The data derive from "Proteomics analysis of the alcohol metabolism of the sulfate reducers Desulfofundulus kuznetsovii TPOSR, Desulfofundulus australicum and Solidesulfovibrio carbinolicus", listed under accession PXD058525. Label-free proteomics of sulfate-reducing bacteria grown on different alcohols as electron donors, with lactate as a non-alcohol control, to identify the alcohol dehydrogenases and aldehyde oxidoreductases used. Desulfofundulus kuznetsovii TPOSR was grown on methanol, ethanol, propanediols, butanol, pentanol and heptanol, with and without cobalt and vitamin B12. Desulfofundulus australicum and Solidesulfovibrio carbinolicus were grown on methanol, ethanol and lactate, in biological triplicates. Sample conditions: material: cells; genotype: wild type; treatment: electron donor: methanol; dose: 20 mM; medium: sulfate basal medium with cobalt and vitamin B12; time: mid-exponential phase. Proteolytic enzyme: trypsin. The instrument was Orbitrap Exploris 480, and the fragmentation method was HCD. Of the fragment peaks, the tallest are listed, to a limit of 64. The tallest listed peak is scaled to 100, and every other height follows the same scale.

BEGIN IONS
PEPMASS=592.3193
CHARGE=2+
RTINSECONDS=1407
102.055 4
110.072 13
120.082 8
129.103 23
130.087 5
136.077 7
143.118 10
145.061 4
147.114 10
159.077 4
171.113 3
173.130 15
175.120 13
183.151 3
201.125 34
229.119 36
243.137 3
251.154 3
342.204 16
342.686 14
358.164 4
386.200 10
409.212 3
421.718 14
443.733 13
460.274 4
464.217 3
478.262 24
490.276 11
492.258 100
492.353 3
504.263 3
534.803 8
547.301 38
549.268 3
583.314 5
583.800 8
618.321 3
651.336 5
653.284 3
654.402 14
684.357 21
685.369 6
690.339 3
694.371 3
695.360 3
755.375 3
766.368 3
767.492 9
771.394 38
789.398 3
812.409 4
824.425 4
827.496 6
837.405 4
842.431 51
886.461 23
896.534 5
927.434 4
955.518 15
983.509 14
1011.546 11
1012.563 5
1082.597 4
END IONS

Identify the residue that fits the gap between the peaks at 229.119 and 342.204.
Observed 113.085, residue mass 113.084, matched to leucine or isoleucine (L/I).

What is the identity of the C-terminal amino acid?
Arginine (R).

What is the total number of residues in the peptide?
Residue count: 11.

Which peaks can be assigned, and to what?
{"110.072": "Imm-H", "120.082": "Imm-F", "159.077": "internal AS", "175.120": "y1", "201.125": "a2", "229.119": "b2", "342.204": "b3", "342.686": "y6++", "386.200": "y7++", "421.718": "y8++", "478.262": "y9++", "490.276": "y4", "534.803": "y10++", "547.301": "y5", "583.314": "precursor-H2O++", "583.800": "precursor-NH3++", "684.357": "y6", "771.394": "y7", "824.425": "y8-H2O", "842.431": "y8", "955.518": "y9"}

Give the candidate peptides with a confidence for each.
DLLASHGPAFR
Assignment confidence: firm, 99%
Apparently also in the isolation window: SLPPVDDELAK (2+, m/z 592.32): y1 147.114, y6 690.339, y7 789.398, y8 886.461, y9 983.509